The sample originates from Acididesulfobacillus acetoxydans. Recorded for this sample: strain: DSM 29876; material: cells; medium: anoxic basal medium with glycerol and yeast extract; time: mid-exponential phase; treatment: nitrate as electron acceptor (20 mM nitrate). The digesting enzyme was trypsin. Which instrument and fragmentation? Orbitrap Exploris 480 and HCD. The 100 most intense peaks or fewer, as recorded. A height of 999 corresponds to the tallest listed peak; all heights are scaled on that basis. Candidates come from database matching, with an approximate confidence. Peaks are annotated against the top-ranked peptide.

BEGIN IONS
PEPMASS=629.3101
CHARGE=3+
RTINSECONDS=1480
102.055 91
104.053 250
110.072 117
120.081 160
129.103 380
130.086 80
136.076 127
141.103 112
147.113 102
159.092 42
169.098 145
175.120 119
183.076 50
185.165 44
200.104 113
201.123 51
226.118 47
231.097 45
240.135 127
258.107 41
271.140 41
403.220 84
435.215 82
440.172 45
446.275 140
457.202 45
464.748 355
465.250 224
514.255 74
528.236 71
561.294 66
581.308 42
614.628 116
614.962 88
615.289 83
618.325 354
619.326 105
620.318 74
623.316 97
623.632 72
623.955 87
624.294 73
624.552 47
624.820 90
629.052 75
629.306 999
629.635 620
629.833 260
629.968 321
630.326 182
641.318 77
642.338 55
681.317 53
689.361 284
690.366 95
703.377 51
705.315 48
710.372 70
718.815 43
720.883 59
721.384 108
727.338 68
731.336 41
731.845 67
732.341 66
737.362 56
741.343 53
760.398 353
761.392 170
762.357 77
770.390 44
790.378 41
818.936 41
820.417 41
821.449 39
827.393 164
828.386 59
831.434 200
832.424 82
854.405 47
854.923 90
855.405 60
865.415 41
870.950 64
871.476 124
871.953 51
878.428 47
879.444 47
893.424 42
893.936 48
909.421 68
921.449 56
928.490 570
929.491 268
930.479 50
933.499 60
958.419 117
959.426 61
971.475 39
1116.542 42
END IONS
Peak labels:
  175.120 y1 +R
  446.275 y4 +SLA
  561.294 y5 +D
  618.325 y6 +G
  689.361 y7 +A
  760.398 y8 +A
  831.434 y9 +A
  928.490 y10 +P
  464.748 y10 2+
  1116.542 y12 +GM
  200.104 b2 +AQ
  271.140 b3 +A
  457.202 b5 +GE
  528.236 b6 +A
  641.318 b7 +L
  827.393 b9 +EG
  958.419 b10 +M
  183.076 b2-NH3
  440.172 b5-NH3
  623.316 prec-H2O 3+
  623.632 prec-NH3 3+
  629.306 prec 3+
  141.103 PA-CO internal
  169.098 PA internal
  201.123 SL internal
  240.135 PAA internal
  102.055 E immonium
  104.053 M immonium
  465.250 y10 2+ isotope
  619.326 y6 isotope
  629.635 prec 3+ isotope
  629.968 prec 3+ 2nd isotope
  690.366 y7 isotope
  929.491 y10 isotope
  959.426 b10 isotope
Hits:
* AQAGEALEGMPAAAGDSLAR	99%
PTMs: none | Elemental formula: C77H128N24O29S | Theoretical neutral mass: 1884.9000 Da | Cleavages seen: 15 of 19 | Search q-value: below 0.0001 | Organism: Acididesulfobacillus acetoxydans | Observed mass: 1884.908 Da | Residues the ladder does not order: A1-Q2, G4-E5, S17-A19